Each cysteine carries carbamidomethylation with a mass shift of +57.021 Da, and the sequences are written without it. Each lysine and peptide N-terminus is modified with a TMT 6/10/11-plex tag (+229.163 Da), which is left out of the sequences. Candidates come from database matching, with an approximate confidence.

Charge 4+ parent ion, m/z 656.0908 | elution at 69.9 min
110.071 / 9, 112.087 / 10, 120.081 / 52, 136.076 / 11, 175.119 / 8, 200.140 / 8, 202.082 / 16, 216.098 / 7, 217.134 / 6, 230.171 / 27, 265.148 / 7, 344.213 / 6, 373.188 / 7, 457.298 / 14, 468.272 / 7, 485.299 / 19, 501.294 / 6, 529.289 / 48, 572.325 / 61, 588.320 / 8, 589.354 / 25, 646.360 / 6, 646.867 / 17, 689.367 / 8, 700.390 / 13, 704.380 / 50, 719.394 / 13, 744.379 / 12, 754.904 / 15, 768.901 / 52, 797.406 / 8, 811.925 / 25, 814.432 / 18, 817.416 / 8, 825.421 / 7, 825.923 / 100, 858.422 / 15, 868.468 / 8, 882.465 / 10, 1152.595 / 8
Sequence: not identified
Observed mass: 2620.334 Da

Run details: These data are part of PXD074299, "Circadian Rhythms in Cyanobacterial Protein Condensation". The specimen is from Synechococcus elongatus PCC 7942 = FACHB-805. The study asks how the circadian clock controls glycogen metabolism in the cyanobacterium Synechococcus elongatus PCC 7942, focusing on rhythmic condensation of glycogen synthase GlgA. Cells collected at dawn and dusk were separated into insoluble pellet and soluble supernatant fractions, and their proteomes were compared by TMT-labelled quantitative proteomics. Conditions of this sample: strain: PCC 7942; time: dawn; extract: insoluble pellet fraction. Peptides were produced with trypsin as the protease. Precursors were fragmented using HCD; instrument: Orbitrap Fusion Lumos.